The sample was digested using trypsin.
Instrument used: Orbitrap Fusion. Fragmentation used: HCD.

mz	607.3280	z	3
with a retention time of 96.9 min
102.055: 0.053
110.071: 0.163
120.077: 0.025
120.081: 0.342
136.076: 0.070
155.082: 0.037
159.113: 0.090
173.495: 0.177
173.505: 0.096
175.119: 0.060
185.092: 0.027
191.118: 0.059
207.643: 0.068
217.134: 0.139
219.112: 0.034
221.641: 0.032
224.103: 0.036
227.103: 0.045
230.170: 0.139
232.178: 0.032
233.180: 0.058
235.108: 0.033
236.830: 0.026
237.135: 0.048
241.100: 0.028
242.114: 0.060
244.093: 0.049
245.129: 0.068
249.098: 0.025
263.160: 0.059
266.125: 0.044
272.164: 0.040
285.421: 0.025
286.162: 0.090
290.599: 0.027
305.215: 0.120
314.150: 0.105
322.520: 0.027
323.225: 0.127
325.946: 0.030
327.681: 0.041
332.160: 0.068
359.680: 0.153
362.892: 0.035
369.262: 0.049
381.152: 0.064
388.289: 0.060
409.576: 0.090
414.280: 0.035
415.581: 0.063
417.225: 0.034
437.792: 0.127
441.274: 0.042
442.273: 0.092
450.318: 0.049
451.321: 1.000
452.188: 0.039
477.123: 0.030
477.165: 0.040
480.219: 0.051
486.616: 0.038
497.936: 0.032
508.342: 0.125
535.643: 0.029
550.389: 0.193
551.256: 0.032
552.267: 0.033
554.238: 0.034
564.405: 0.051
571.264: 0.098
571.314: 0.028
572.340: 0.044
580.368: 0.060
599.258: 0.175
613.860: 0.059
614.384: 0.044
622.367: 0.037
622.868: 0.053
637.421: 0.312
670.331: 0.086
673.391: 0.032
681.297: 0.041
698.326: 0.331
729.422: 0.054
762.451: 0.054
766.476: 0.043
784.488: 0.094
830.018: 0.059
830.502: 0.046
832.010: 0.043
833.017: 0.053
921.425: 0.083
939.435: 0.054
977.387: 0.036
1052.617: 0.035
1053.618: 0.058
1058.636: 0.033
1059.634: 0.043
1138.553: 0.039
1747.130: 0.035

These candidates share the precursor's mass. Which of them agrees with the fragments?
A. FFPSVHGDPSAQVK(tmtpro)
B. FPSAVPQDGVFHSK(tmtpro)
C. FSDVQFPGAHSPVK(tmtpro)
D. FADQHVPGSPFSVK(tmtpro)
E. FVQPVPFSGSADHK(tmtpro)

The answer is FADQHVPGSPFSVK(tmtpro), option D.

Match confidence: 99%
Matched peaks: {"imm. H": 110.071, "imm. F": 120.081, "a2": 191.118, "b2": 219.112, "internal PGS-H2O": 224.103, "internal PGS": 242.114, "tag ion": 305.215, "internal SPF-H2O": 314.150, "internal SPF": 332.160, "internal DQH": 381.152, "y5++": 441.274, "y1": 451.321, "internal ADQH": 452.188, "internal DQHV": 480.219, "y2": 550.389, "a5": 571.264, "b5": 599.258, "y3": 637.421, "a6": 670.331, "b6-NH3": 681.297, "b6": 698.326, "y4-H2O": 766.476, "y4": 784.488, "b9-H2O": 921.425, "b9": 939.435}